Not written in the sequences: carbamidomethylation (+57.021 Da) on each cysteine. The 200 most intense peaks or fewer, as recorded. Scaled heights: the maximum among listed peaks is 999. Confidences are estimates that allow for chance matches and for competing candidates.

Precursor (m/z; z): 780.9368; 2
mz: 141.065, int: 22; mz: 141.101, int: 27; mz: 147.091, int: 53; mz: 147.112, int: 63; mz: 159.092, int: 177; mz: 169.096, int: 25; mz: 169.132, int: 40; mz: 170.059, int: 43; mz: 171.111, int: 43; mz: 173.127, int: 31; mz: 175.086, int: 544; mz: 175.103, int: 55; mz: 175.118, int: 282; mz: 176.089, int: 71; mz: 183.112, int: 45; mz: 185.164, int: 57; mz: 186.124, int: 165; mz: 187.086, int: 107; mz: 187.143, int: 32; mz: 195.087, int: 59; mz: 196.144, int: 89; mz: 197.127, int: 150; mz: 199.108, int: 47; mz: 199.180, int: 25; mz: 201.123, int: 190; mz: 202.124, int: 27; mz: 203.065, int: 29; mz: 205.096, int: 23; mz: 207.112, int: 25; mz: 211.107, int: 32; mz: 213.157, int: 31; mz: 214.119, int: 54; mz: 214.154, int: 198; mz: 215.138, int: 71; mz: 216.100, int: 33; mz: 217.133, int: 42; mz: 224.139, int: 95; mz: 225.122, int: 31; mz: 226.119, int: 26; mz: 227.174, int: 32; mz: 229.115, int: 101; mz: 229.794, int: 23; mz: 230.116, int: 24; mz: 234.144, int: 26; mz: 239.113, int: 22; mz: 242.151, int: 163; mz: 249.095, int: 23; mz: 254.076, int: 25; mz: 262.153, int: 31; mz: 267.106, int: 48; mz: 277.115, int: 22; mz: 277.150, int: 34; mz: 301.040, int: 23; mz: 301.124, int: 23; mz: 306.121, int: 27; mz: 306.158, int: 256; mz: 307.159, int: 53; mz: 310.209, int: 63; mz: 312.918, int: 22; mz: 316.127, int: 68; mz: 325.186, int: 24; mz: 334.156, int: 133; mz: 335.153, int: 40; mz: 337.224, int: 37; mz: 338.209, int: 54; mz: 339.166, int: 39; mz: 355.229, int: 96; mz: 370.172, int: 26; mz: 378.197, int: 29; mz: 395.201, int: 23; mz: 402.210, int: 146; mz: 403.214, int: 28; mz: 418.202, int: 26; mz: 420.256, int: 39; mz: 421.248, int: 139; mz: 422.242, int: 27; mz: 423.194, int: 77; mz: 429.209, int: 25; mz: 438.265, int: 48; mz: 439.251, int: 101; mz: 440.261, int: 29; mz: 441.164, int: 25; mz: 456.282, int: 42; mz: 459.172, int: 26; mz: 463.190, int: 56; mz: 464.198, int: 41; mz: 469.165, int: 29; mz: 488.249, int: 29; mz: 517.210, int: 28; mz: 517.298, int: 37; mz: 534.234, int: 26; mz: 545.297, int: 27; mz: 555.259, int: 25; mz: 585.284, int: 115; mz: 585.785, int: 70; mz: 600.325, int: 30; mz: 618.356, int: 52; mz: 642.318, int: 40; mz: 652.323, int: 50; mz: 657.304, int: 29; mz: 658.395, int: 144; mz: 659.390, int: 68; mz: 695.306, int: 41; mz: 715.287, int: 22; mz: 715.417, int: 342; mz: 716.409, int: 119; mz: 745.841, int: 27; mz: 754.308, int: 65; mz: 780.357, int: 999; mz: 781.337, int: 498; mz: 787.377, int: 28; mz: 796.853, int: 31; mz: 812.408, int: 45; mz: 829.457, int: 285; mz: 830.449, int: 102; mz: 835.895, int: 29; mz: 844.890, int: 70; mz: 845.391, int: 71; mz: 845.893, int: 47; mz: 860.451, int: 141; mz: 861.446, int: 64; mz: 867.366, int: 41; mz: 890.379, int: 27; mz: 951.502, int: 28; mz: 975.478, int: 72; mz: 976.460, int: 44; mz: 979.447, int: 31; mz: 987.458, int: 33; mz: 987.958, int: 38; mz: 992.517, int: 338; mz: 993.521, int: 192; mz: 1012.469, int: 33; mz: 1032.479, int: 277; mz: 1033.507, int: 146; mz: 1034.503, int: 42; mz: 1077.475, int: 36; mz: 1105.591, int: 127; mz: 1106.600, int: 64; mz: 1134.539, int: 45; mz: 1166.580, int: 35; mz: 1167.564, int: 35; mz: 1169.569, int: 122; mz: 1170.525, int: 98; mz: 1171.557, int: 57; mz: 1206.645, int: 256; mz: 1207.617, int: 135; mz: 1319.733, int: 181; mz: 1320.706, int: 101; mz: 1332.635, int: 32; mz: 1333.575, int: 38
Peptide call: QLLTLYNPTGTALR (90%)
PTMs: none | Precursor error: -5.2 ppm | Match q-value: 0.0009 | Protein match: Motile sperm domain-containing protein 3 (MOSPD3, O75425) | Observed mass: 1559.859 Da | Residues whose order the peaks leave open: Q1-L2, T9-L13
Peak labels: y_1 175.12, a_2 214.15, b_2-18 224.14, b_2-17 225.12, b_2 242.15, b_3-18 337.22, b_3-17 338.21, b_3 355.23, int(NPTG) 370.17, b_4-18 438.27, b_4-17 439.25, b_4 456.28, y_9-17^2 488.25, y_6 618.36, y_7 715.42, y_8 829.46, y_9-17 975.48, y_9 992.52, y_9 M+1 993.52, y_10 1105.59, y_10 M+1 1106.60, y_11 1206.65, y_12 1319.73

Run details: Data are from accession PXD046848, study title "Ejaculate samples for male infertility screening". Source species: Homo sapiens. The peptides result from digestion with trypsin. Mass spectrometer: Q Exactive HF.